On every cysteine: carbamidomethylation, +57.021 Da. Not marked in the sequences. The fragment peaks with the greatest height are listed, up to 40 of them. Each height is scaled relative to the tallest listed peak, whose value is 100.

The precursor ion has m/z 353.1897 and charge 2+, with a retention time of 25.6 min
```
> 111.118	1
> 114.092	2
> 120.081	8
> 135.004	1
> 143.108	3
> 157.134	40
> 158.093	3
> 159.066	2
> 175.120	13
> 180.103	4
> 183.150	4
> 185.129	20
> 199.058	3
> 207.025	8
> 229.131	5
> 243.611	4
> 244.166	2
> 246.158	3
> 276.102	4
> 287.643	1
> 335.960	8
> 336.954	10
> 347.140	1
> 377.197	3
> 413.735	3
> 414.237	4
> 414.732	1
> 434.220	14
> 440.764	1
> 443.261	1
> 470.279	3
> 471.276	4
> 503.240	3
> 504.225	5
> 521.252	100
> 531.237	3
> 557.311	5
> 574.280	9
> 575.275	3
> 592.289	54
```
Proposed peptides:
1. LASGMAR, probability 99%
Mods: none
Chemical formula: C28H52N10O9S
Theoretical neutral mass: 704.3639 Da
Precursor mass error: +1.3 ppm
Matched intensity: 76%
Backbone bonds with an ion: 6 of 6
Precursor neutral mass: 704.365 Da
What each peak is: 521.252 -> y5, 592.289 -> y6, 157.134 -> a2, 185.129 -> b2, 434.220 -> y4, 175.120 -> y1, 574.280 -> y6-H2O, 229.131 -> y2-NH3, 504.225 -> y5-NH3, 276.102 -> internal-SGM, 503.240 -> y5-H2O, 377.197 -> y3, 246.158 -> y2, 158.093 -> y1-NH3, 244.166 -> a3, 347.140 -> internal-ASGM, 287.643 -> y6-H2O++

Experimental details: Taxon: Homo sapiens. MS2 fragmentation method: HCD.